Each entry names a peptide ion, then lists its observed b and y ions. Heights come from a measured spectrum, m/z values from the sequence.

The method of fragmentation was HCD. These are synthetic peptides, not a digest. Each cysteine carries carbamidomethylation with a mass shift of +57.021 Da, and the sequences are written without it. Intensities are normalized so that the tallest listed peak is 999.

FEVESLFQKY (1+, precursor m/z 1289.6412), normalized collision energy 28
277.118 310 b2+
310.176 400 y2+
376.187 280 b3+
438.235 320 y3+
505.229 310 b4+
585.303 999 y4+
592.261 380 b5+
698.387 320 y5+
705.345 939 b6+
785.419 679 y6+
852.414 549 b7+
914.462 300 y7+
980.472 509 b8+
1013.530 370 y8+
1108.567 310 b9+
1142.573 30 y9+

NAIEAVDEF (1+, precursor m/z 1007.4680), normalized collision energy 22
186.087 50 b2+
295.129 10 y2+
299.171 250 b3+
410.156 40 y3+
428.214 290 b4+
499.251 879 b5+
509.224 40 y4+
580.261 170 y5+
598.320 999 b6+
709.304 290 y6+
713.346 450 b7+
822.388 120 y7+
842.389 649 b8+
893.425 10 y8+

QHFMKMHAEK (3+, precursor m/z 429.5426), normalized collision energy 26
147.113 433 y1+
242.629 244 y4++
266.125 100 b2+
276.155 89 y2+
308.150 200 y5++
347.193 377 y3+
372.197 166 y6++
413.193 55 b3+
437.717 377 y7++
484.251 522 y4+
511.252 999 y8++
570.758 344 b9++
579.781 244 y9++
615.292 444 y5+
743.387 311 y6+
874.427 100 y7+

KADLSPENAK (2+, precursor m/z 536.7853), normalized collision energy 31
147.113 277 y1+
200.139 222 b2+
218.150 208 y2+
315.166 263 b3+
332.193 153 y3+
428.250 125 b4+
515.282 222 b5+
558.288 666 y5+
645.320 582 y6+
741.378 194 b7+
758.404 388 y7+
855.421 139 b8+
873.431 721 y8+
926.458 153 b9+
944.468 999 y9+

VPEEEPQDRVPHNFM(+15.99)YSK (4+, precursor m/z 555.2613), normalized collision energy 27
147.113 34 y1+
197.128 69 b2+
199.108 57 y3++
234.145 11 y2+
326.171 11 b3+
397.208 11 y3+
403.181 23 y6++
432.217 23 y10+++
471.897 46 b12+++
509.911 34 b13+++
520.237 34 y8++
540.751 57 b9++
544.244 34 y4+
545.596 230 y13+++
584.256 23 b5+
588.611 23 y14+++
590.286 34 b10++
607.946 11 b15+++
631.625 115 y15+++
638.812 23 b11++
647.822 34 y10++
674.639 402 y16+++
691.312 69 y5+
705.335 23 y11++
706.990 999 y17+++
805.355 92 y6+
817.891 149 y13++
882.412 23 y14++
946.933 57 y15++
1011.455 23 y16++

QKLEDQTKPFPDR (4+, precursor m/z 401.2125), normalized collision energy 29
175.119 390 y1+
194.103 130 y3++
290.146 170 y2+
316.164 110 y5++
380.211 40 y6++
387.199 859 y3+
430.735 30 y7++
438.235 30 b11+++
486.261 220 b8++
494.764 30 y8++
534.267 100 y4+
552.278 70 y9++
614.314 80 b5+
616.799 50 y10++
631.320 999 y5+
673.341 60 y11++
759.415 40 y6+
860.462 30 y7+

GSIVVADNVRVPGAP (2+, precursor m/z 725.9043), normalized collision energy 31
116.071 300 y1+
187.108 80 y2+
244.129 50 y3+
258.145 470 b3+
341.182 350 y4+
357.213 470 b4+
440.250 60 y5+
456.282 80 b5+
527.319 20 b6+
596.352 210 y6+
695.420 110 y7+
756.389 20 b8+
809.463 270 y8+
924.490 370 y9+
995.527 999 y10+
1011.558 170 b10+
1094.595 739 y11+
1110.627 260 b11+
1193.664 130 y12+
1264.701 40 b13+
1335.738 120 b14+

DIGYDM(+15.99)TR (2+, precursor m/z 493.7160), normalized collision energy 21
229.118 320 b2+
286.140 80 b3+
351.150 10 y5++
379.661 70 y6++
423.202 20 y3+
436.203 30 y7++
449.203 20 b4+
538.229 140 y4+
701.292 80 y5+
758.314 999 y6+

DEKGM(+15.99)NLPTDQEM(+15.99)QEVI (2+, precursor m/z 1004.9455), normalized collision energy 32
132.102 80 y1+
231.170 120 y2+
245.077 20 b2+
360.213 10 y3+
373.172 40 b3+
430.193 100 b4+
488.271 30 y4+
577.229 190 b5+
623.274 30 b11++
635.307 40 y5+
687.796 70 b12++
691.272 190 b6+
761.313 80 b13++
804.356 999 b7+
825.343 50 b14++
889.864 110 b15++
901.408 30 b8+
939.398 30 b16++
1002.456 90 b9+
1117.483 110 b10+
1205.535 150 y10+
1245.542 60 b11+
1374.584 50 b12+

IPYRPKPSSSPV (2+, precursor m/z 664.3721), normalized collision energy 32
211.144 30 b2+
215.139 999 y2+
302.171 110 y3+
530.309 80 b4+
557.306 90 b10++
573.288 90 y6+
605.833 40 b11++
607.830 350 y11++
755.456 140 b6+
798.436 30 y8+
852.509 20 b7+
939.541 30 b8+
954.537 20 y9+
1026.573 70 b9+
1113.605 310 b10+
1117.600 60 y10+
1214.653 90 y11+